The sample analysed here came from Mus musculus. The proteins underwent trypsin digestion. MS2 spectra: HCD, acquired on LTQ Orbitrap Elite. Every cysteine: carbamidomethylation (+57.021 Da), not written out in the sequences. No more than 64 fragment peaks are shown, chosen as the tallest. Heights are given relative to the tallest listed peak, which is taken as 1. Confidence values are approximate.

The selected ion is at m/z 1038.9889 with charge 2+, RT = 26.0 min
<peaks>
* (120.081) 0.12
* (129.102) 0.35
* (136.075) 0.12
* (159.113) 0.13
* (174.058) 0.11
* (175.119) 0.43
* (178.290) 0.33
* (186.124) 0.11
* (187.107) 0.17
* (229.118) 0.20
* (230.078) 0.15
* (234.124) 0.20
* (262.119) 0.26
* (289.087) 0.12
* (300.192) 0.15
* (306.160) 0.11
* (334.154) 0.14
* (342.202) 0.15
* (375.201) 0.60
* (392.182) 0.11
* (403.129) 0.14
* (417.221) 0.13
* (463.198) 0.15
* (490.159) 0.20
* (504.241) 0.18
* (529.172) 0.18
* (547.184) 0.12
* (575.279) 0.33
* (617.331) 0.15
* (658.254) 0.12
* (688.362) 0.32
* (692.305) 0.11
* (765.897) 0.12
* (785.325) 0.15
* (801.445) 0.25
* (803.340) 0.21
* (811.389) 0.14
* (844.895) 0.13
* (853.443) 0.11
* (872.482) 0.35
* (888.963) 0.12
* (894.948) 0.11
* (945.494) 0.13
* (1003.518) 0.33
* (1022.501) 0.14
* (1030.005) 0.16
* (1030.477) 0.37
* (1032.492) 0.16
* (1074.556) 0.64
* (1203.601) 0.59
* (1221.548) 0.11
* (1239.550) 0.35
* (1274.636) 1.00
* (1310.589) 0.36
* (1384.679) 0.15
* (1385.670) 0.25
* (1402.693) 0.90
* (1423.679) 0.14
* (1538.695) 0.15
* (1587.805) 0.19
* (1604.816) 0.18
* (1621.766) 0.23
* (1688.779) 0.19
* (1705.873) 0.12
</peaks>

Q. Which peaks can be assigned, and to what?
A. 175.119 y(1), 375.201 y(3), 504.241 y(4), 575.279 y(5), 688.362 y(6), 801.445 y(7), 872.482 y(8), 1003.518 y(9), 1074.556 y(10), 1203.601 y(11), 1274.636 y(12), 1402.693 y(13), 765.897 y(14)²⁺, 1587.805 y(15), 894.948 y(17)²⁺, 174.058 b(1), 289.087 b(2), 403.129 b(3), 490.159 b(4), 547.184 b(5), 803.340 b(7), 1384.679 y(13)-H2O, 1385.670 y(13)-NH3, 529.172 b(5)-H2O, 658.254 b(6)-NH3, 785.325 b(7)-H2O, 1030.477 parent-NH3²⁺, 186.124 internal-GK, 230.078 internal-DN

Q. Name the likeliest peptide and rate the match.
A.
#1 (ac)-MDNSGKQAEAMALLAEAER [high]
Likely co-fragmented peptide: NFLYDIAGCSGNFTVQNR/2 at m/z 1038.48, with 262.119 b(2), 417.221 y(3), 1022.501 y(9), 1239.550 y(11), 1310.589 y(12), 1423.679 y(13), 1538.695 y(14)